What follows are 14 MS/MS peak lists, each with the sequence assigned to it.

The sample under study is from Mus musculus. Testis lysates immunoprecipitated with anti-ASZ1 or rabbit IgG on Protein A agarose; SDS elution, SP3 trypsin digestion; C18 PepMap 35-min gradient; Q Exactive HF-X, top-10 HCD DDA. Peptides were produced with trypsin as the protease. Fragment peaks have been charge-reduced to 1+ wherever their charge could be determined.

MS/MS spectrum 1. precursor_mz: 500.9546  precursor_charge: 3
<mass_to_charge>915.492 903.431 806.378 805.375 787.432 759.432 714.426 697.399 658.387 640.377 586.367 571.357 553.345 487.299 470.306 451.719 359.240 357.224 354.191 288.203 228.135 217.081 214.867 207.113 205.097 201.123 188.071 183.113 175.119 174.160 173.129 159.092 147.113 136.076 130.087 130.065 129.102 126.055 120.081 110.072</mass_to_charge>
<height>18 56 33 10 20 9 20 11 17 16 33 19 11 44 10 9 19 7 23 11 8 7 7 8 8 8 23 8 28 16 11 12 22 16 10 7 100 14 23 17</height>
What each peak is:
  175.119 y1
  288.203 y2
  359.240 y3
  487.299 y4
  586.367 y5
  714.426 y6
  357.224 b3
  470.306 b4
  571.357 b5
  658.387 b6
  787.432 b7
  915.492 b8
  697.399 y6-NH3
  553.345 b5-H2O
  640.377 b6-H2O
  759.432 a7
Proposed peptide: RLSLTSEQVQALR 0.99
Precursor error: -0.0 ppm
Matched intensity: 39%
Bond coverage: 10 of 12
Source protein: Protein FAM186A (FAM186A, Q9D9R9)
Organism: Mus musculus
Observed mass: 1499.842 Da

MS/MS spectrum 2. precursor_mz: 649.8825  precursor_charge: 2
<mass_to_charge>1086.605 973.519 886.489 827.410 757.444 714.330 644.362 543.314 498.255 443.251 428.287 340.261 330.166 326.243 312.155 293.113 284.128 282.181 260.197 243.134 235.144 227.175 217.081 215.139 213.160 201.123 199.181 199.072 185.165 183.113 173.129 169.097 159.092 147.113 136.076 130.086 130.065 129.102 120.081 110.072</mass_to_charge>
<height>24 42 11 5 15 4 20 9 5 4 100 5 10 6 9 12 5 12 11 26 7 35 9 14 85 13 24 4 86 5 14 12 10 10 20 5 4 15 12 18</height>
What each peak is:
  147.113 y1
  260.197 y2
  428.287 y4
  543.314 y5
  644.362 y6
  757.444 y7
  886.489 y8
  973.519 y9
  1086.605 y10
  213.160 b2
  326.243 b3
  129.102 y1-H2O
  130.086 y1-NH3
  185.165 a2
  169.097 int(PA)
  173.129 int(LS-CO)
  183.113 int(LS-H2O)
  199.072 int(SE-H2O)
  199.181 int(LL-CO)
  201.123 int(LS)
  215.139 int(IT)
  217.081 int(SE)
  227.175 int(LL)
  243.134 int(EI)
  282.181 int(PAI)
  312.155 int(LSE-H2O)
  330.166 int(LSE)
  443.251 int(LLSE)
Proposed peptide: VLLSEITDPAIK 0.99
Precursor error: +0.9 ppm
Matched intensity: 85%
Bond coverage: 9 of 11
Source protein: Family with sequence similarity 186, member A (Fam186a, K3W4Q5)
Organism: Mus musculus
Observed mass: 1297.750 Da

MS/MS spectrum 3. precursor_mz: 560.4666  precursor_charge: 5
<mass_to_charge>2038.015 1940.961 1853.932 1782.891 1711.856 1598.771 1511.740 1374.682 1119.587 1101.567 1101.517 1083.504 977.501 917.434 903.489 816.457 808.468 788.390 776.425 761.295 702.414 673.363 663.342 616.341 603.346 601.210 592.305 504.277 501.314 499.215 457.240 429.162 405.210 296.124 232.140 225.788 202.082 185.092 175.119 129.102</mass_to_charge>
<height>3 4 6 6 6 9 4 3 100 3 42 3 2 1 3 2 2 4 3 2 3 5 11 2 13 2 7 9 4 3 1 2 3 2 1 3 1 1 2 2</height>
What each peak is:
  175.119 y1
  1374.682 y12
  1511.740 y13
  1598.771 y14
  1711.856 y15
  1782.891 y16
  1853.932 y17
  1940.961 y18
  2038.015 y19
  761.295 b7
Proposed peptide: GSDKDEEPSAALSHGQGYRPC[Carbamidomethyl]GRPAR 0.90
Precursor error: +0.6 ppm
Matched intensity: 16%
Bond coverage: 9 of 25
Source protein: Seipin (Bscl2, A0A0R4J225)
Organism: Mus musculus
Observed mass: 2797.297 Da

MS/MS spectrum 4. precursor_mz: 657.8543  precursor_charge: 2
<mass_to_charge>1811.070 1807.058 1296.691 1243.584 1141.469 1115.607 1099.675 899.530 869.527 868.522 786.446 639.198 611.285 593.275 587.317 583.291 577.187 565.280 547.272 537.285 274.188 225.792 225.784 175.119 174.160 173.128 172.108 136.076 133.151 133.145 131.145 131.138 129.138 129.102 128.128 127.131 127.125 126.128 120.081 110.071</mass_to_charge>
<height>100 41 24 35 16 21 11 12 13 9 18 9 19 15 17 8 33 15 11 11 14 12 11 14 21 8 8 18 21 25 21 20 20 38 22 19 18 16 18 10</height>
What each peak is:
  175.119 y1
  786.446 y6
  899.530 y7
  1115.607 y9
  172.108 a2
Proposed peptide: QASELQELLQR 0.90
Precursor error: +0.1 ppm
Matched intensity: 9%
Bond coverage: 4 of 10
Source protein: Glutamine rich 2 (Qrich2, A0A140LIY9)
Organism: Mus musculus
Observed mass: 1313.694 Da

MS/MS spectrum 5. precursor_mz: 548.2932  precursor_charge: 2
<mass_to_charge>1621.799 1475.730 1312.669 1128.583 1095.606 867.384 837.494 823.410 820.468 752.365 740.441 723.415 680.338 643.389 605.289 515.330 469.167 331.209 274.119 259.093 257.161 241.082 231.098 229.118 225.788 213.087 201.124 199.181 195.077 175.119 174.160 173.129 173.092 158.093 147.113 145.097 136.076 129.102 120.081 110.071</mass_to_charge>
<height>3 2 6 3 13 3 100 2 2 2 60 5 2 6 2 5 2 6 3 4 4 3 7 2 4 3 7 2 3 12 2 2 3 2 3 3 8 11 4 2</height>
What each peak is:
  175.119 y1
  515.330 y4
  643.389 y5
  740.441 y6
  837.494 y7
  259.093 b2
  158.093 y1-NH3
  723.415 y6-NH3
  820.468 y7-NH3
  241.082 b2-H2O
  231.098 a2
Proposed peptide: EEPPQNLLR 0.99
Precursor error: -0.2 ppm
Matched intensity: 65%
Bond coverage: 5 of 8
Source protein: Protein-L-isoaspartate O-methyltransferase domain-containing protein 1 (Pcmtd1, P59913)
Organism: Mus musculus
Observed mass: 1094.572 Da

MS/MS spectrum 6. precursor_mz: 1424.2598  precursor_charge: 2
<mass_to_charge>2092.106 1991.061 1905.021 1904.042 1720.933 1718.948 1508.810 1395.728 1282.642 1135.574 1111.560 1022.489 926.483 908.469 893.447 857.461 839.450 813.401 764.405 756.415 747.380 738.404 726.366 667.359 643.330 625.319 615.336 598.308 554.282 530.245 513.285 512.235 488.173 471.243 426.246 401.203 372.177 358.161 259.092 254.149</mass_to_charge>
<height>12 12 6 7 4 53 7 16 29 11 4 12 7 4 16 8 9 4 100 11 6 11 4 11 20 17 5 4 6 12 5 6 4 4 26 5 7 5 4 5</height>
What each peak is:
  426.246 y4
  667.359 y7
  764.405 y8
  893.447 y9
  1022.489 y10
  1135.574 y11
  1282.642 y12
  1395.728 y13
  1508.810 y14
  1718.948 y16
  1904.042 y18
  1991.061 y19
  2092.106 y20
  401.203 b4
  530.245 b5
  643.330 b6
  756.415 b7
  857.461 b8
  747.380 y8-NH3
  254.149 b3-H2O
  512.235 b5-H2O
  625.319 b6-H2O
  738.404 b7-H2O
  839.450 b8-H2O
  926.483 b9-H2O
  1111.560 b11-H2O
  615.336 a6
  259.092 int(EE)
  358.161 int(VEE)
  372.177 int(EEL)
  471.243 int(VEEL)
Proposed peptide: ATVEELLTSGQPLLIFLEEPPGSPGPR 0.99
Precursor error: -0.5 ppm
Matched intensity: 91%
Bond coverage: 16 of 26
Source protein: Glycerol-3-phosphate acyltransferase 2, mitochondrial (Gpat2, Q14DK4)
Organism: Mus musculus
Observed mass: 2846.505 Da

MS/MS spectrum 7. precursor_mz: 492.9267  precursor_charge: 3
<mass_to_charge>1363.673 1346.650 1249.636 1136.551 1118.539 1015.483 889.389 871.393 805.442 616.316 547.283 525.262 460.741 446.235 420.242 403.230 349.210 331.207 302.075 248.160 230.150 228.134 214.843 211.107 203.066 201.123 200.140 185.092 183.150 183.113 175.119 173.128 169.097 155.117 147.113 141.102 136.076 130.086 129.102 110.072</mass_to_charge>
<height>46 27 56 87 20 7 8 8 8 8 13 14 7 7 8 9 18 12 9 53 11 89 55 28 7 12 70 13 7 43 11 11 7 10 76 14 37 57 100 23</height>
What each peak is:
  147.113 y1
  248.160 y2
  349.210 y3
  420.242 y4
  805.442 y7
  403.230 y7 2+
  460.741 y8 2+
  525.262 y9 2+
  1136.551 y10
  1249.636 y11
  1363.673 y12
  228.134 b2
  129.102 y1-H2O
  130.086 y1-NH3
  230.150 y2-H2O
  1118.539 y10-H2O
  616.316 y11-H2O 2+
  1346.650 y12-NH3
  211.107 b2-NH3
  200.140 a2
  173.128 int(IS-CO)
  183.113 int(IS-H2O)
  201.123 int(IS)
Proposed peptide: INISEDRQTATTK 0.99
Precursor error: +0.2 ppm
Matched intensity: 77%
Bond coverage: 10 of 12
Source protein: Coiled-coil domain-containing protein 54 (Ccdc54, Q9DAL3)
Organism: Mus musculus
Observed mass: 1475.758 Da

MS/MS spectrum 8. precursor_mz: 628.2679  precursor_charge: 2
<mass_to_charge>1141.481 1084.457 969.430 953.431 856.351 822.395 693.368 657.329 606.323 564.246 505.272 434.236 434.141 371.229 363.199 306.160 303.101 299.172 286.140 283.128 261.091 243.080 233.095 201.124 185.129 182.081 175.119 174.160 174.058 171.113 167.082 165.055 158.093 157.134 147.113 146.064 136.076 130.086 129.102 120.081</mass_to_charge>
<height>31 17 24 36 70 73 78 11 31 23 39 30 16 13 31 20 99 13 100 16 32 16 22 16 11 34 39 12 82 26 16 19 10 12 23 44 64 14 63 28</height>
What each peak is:
  175.119 y1
  363.199 y3
  434.236 y4
  505.272 y5
  606.323 y6
  822.395 y8
  953.431 y9
  174.058 b1
  303.101 b2
  434.141 b3
  158.093 y1-NH3
  146.064 a1
Proposed peptide: [Acetyl]-MEMESTAASTR 0.99
Precursor error: -0.6 ppm
Matched intensity: 39%
Bond coverage: 8 of 10
Source protein: Kelch-like protein 10 (Klhl10, Q9D5V2)
Organism: Mus musculus
Observed mass: 1254.521 Da

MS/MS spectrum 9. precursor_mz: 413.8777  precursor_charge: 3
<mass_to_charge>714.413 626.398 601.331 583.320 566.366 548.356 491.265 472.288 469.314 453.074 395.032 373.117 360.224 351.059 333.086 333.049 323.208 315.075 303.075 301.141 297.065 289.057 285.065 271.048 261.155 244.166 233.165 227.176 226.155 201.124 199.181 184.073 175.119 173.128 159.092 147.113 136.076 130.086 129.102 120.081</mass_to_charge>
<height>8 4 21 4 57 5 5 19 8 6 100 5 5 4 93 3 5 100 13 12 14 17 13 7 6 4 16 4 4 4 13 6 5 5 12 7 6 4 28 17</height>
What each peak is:
  147.113 y1
  261.155 y2
  360.224 y3
  491.265 y4
  129.102 y1-H2O
  130.086 y1-NH3
  136.076 Imm-Y
  159.092 Imm-W
Proposed peptide: AKYEAWMVNK 0.90
Precursor error: -0.4 ppm
Matched intensity: 11%
Bond coverage: 4 of 9
Source protein: Diazepam-binding inhibitor-like 5 (Dbil5, O09035)
Organism: Mus musculus
Observed mass: 1238.611 Da

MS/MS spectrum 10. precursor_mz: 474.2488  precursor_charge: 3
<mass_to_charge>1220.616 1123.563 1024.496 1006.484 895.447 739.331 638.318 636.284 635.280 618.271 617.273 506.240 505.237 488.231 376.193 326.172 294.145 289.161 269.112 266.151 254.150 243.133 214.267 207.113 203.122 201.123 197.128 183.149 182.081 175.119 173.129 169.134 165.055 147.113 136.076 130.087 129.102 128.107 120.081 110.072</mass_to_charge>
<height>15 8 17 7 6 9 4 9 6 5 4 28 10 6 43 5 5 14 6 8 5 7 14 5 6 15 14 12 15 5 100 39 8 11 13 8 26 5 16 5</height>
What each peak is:
  147.113 y1
  638.318 y5
  895.447 y7
  1024.496 y8
  1123.563 y9
  1220.616 y10
  201.123 b2
  129.102 y1-H2O
  130.087 y1-NH3
  1006.484 y8-H2O
  173.129 a2
  169.134 int(PV-CO)
  197.128 int(PV)
  326.172 int(PVE)
  120.081 Imm-F
Proposed peptide: SLPVEEKNETFK 0.99
Precursor error: +0.0 ppm
Matched intensity: 54%
Bond coverage: 6 of 11
Source protein: Ankyrin repeat, SAM and basic leucine zipper domain-containing protein 1 (Asz1, Q8VD46)
Organism: Mus musculus
Observed mass: 1419.725 Da

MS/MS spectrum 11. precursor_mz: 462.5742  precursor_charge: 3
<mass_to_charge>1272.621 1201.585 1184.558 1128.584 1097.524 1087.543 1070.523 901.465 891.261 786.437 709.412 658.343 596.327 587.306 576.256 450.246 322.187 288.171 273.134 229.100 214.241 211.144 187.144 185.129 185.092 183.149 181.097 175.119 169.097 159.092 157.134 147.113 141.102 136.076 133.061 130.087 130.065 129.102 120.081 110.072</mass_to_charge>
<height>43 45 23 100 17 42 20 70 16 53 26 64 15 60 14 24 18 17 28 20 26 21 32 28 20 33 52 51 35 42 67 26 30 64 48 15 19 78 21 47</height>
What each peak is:
  175.119 y1
  322.187 y2
  450.246 y3
  587.306 y4
  658.343 y5
  786.437 y6
  901.465 y7
  1087.543 y8
  1201.585 y9
  1272.621 y10
  185.129 b2
  1070.523 y8-NH3
  1184.558 y9-NH3
  157.134 a2
  110.072 Imm-H
  120.081 Imm-F
  159.092 Imm-W
Proposed peptide: LANWDKAHQFR 0.99
Precursor error: +0.5 ppm
Matched intensity: 49%
Bond coverage: 10 of 10
Source protein: RNA helicase Mov10l1 (Mov10l1, Q99MV5)
Organism: Mus musculus
Observed mass: 1384.701 Da

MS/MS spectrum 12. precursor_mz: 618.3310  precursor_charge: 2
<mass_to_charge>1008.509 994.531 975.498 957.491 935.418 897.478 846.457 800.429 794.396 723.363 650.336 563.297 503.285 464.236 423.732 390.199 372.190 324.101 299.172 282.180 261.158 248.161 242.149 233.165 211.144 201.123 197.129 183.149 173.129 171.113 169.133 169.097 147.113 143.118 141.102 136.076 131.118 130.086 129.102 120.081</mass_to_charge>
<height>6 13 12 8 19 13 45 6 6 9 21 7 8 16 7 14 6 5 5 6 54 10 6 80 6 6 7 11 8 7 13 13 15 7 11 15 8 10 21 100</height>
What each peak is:
  147.113 y1
  248.161 y2
  464.236 y4
  563.297 y5
  650.336 y6
  846.457 y8
  423.732 y8 2+
  975.498 y9
  261.158 b2
  390.199 b3
  129.102 y1-H2O
  130.086 y1-NH3
  957.491 y9-H2O
  372.190 b3-H2O
  233.165 a2
  169.133 int(PV-CO)
  197.129 int(PV)
  120.081 Imm-F
Proposed peptide: FLEPVSVSETK 0.99
Precursor error: +2.4 ppm
Matched intensity: 70%
Bond coverage: 7 of 10
Source protein: Archaemetzincin-2 (Amz2, Q400C8)
Organism: Mus musculus
Observed mass: 1234.647 Da

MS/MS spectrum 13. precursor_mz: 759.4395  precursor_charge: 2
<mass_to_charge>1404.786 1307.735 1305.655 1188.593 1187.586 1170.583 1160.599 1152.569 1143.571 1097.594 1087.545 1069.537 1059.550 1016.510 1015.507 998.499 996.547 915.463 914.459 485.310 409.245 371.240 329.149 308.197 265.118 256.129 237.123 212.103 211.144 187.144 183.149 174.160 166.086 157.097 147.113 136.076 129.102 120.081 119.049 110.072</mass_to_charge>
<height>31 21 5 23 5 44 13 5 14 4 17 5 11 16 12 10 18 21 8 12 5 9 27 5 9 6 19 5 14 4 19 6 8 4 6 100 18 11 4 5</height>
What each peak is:
  147.113 y1
  485.310 y4
  996.547 y9
  1097.594 y10
  1307.735 y12
  1404.786 y13
  211.144 b2
  308.197 b3
  129.102 y1-H2O
  183.149 a2
  409.245 int(PPLT)
Proposed peptide: LPPLTPSQAQPLQK 0.99
Precursor error: +2.1 ppm
Matched intensity: 26%
Bond coverage: 7 of 13
Source protein: Family with sequence similarity 186, member A (Fam186a, K3W4Q5)
Organism: Mus musculus
Observed mass: 1516.864 Da

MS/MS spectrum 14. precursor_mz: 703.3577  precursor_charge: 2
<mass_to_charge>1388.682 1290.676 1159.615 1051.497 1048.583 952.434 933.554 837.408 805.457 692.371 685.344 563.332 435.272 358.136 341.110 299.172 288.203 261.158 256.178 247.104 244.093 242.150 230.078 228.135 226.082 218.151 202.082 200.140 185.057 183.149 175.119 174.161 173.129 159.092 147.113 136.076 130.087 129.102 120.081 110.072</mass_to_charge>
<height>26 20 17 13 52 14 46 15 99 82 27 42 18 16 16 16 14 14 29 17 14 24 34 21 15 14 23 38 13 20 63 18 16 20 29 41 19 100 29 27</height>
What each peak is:
  175.119 y1
  288.203 y2
  435.272 y3
  563.332 y4
  692.371 y5
  805.457 y6
  933.554 y7
  1048.583 y8
  1290.676 y10
  230.078 b2
  358.136 b3
  1159.615 y9-NH3
  341.110 b3-NH3
  202.082 a2
  244.093 int(QD)
  261.158 int(FI)
  120.081 Imm-F
Proposed peptide: DNQDKLEQFIR 0.99
Precursor error: +0.8 ppm
Matched intensity: 51%
Bond coverage: 10 of 10
Source protein: Glycerol-3-phosphate acyltransferase 2, mitochondrial (Gpat2, Q14DK4)
Organism: Mus musculus
Observed mass: 1404.701 Da